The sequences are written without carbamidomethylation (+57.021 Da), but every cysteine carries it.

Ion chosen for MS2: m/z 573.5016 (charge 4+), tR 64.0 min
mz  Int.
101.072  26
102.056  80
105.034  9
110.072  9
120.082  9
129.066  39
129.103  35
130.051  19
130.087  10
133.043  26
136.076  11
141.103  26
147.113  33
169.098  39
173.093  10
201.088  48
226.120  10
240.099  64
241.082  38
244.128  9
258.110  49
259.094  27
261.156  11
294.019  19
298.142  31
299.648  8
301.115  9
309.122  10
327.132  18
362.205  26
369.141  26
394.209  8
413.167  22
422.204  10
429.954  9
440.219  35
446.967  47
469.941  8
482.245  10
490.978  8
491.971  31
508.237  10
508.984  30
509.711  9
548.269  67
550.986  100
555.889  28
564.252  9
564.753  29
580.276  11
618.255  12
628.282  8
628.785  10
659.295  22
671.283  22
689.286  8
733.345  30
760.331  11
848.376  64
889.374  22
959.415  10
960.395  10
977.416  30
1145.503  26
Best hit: EQSICAAEEQPAEDGQGETNK (confident, 99%)
Mods: only the fixed ones
Formula: C90H143N27O41S
Cleavages seen: 13 of 20
Protein match: Translocation protein SEC63 homolog (SEC63, Q9UGP8)
Protein positions: 486-506
Species: Homo sapiens
Measured neutral mass: 2289.977 Da
Order not fixed by the main ion series: E1-Q2, S3-C5, E9-Q10, P11-A12, G15-Q16, G17-E18
Ion assignments: y1 = 147.113, y2 = 261.156, y3 = 362.205, y5 = 548.269, y7 = 733.345, y8 = 848.376, y9 = 977.416, y11 = 1145.503, b2 = 258.110, b5 = 618.255, b6 = 689.286, b7 = 760.331, b8 = 889.374, y1-H2O = 129.103, y1-NH3 = 130.087, y2-NH3 = 244.128, y3-NH3 2+ = 173.093, y6-NH3 = 659.295, y9-H2O = 959.415, y9-NH3 = 960.395, y11-H2O 2+ = 564.252, y12-H2O 2+ = 628.282, b2-H2O = 240.099, b2-NH3 = 241.082, b3-H2O = 327.132, b4-H2O = 440.219, b6-H2O = 671.283, a1 = 102.056, int PA-CO = 141.103, int PA = 169.098, int AE = 201.088, int QP = 226.120, int EE = 259.094, int PAE = 298.142, int DGQ = 301.115, int PAED = 413.167, imm. Q = 101.072, imm. C(cam) = 133.043, y12-H2O 2+ 13C = 628.785

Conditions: Taxonomy: Homo sapiens. Conditions of this sample: material: colorectal tissue, microdissected cells (FFPE); clinical group: adenoma. Proteins were subjected to digestion with trypsin. Ions fragmented via HCD.